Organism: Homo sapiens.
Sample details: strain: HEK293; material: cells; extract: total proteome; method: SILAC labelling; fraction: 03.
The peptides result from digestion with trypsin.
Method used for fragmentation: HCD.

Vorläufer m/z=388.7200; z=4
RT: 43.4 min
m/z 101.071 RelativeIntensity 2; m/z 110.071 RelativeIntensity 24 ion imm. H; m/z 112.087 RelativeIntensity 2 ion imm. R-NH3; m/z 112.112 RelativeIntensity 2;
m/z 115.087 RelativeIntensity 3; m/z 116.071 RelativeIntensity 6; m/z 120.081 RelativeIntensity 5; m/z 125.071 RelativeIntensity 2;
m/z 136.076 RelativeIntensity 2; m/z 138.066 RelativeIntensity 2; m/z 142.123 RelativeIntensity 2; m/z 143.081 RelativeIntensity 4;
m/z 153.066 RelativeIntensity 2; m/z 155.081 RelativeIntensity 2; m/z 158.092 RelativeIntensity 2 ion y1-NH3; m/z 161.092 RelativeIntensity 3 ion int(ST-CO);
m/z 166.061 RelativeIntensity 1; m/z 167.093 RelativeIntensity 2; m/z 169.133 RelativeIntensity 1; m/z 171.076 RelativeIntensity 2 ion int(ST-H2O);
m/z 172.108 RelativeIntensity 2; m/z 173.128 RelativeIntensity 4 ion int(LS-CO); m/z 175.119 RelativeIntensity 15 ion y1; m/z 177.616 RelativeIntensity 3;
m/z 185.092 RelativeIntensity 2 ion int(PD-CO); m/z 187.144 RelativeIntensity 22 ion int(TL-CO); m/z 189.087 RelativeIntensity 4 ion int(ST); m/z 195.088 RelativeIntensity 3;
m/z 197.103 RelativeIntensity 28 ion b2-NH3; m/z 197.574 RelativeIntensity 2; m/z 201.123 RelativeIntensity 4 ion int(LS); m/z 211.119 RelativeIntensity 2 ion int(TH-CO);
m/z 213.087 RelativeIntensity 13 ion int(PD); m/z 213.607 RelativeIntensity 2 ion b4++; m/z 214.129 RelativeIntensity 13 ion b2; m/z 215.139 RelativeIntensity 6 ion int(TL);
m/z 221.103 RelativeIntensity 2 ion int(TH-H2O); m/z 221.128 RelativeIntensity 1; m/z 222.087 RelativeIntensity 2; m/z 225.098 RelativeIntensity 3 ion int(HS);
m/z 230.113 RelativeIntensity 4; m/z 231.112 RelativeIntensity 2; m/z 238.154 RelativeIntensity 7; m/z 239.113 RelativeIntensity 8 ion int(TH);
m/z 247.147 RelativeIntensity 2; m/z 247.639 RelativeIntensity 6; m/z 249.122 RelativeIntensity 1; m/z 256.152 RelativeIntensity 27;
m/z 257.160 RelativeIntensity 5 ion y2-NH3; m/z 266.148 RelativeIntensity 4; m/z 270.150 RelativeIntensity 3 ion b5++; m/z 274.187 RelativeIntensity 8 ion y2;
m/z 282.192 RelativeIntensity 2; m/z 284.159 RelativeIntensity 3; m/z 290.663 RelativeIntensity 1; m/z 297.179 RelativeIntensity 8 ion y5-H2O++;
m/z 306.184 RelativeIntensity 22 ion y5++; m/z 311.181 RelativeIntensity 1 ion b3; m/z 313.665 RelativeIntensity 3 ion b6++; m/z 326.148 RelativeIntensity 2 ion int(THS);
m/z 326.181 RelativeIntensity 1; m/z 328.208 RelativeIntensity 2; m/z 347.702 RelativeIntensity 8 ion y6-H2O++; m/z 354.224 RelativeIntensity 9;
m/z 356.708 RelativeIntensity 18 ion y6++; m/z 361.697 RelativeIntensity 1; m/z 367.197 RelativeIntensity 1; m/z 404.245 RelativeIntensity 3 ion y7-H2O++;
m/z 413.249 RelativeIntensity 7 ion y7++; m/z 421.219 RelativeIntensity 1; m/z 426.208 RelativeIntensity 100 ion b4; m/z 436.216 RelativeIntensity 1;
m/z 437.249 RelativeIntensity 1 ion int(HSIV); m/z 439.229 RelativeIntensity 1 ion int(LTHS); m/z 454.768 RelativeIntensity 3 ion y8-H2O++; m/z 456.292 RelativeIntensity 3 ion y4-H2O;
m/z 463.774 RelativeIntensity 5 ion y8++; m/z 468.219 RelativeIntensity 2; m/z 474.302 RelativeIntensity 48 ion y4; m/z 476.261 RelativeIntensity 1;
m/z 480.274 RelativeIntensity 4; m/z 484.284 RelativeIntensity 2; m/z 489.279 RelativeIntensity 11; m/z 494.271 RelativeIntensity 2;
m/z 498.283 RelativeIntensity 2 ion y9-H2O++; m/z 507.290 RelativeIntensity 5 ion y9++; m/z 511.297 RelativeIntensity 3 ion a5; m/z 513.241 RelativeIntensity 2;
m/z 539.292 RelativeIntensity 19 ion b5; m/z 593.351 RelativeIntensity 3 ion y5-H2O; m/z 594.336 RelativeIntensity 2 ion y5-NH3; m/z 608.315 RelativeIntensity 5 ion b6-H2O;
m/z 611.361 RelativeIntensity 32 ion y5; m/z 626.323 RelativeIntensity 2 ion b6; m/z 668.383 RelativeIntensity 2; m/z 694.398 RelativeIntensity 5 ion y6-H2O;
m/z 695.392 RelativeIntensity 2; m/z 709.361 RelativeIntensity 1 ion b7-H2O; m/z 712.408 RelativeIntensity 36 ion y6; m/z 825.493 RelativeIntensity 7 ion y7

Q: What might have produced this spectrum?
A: GRPDLSTLTHSIVR (prob. 99%)

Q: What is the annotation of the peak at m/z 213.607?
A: Peak at m/z 213.607, assigned b4++: the first 4 residues (GRPD), charge 2+.

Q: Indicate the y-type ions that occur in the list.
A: y1, y2, y4, y5, y6, y7, y8 and y9.

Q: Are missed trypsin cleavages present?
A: None were missed.